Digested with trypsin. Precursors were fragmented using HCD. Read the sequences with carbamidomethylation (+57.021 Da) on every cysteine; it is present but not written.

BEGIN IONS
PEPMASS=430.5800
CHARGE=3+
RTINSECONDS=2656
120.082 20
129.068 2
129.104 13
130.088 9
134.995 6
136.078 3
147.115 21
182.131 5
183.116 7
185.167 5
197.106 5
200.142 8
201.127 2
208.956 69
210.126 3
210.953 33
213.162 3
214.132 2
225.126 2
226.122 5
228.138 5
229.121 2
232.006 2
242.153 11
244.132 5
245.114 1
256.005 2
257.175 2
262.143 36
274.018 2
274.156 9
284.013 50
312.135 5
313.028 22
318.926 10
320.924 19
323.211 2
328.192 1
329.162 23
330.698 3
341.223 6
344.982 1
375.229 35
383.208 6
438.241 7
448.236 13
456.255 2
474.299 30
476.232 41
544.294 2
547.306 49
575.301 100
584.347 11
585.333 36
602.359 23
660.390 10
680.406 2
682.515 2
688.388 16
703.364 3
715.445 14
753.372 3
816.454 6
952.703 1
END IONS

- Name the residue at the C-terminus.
  Lysine (K).

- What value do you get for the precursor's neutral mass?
  Taking the proton mass 1.00728 off the m/z and then multiplying by 3 gives 1288.718 Da.

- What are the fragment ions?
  [(147.115, "y1"), (262.143, "y2"), (375.229, "y3"), (474.299, "y4"), (602.359, "y5"), (715.445, "y6"), (214.132, "b2"), (329.162, "b3"), (476.232, "b4"), (575.301, "b5"), (688.388, "b6"), (816.454, "b7"), (129.104, "y1-H2O"), (130.088, "y1-NH3"), (244.132, "y2-H2O"), (245.114, "y2-NH3"), (584.347, "y5-H2O"), (585.333, "y5-NH3"), (197.106, "b2-NH3"), (312.135, "b3-NH3"), (448.236, "a4"), (547.306, "a5"), (660.390, "a6"), (185.167, "internal VI-CO"), (200.142, "internal QV-CO"), (201.127, "internal LD-CO"), (213.162, "internal VI"), (228.138, "internal QV"), (229.121, "internal LD"), (242.153, "internal IQ"), (328.192, "internal VLD"), (341.223, "internal VIQ"), (456.255, "internal QVLD"), (120.082, "imm. F")]

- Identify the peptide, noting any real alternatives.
  1. GRDFVIQVLDK [99%]

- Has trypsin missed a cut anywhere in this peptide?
  1, namely after R2.

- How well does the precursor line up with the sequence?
  Theoretical m/z 430.5786; mass error +3.3 ppm.

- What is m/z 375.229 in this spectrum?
  m/z 375.229 = y3; the last 3 residues (LDK), charge 1+.

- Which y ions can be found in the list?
  y1, y2, y3, y4, y5 and y6.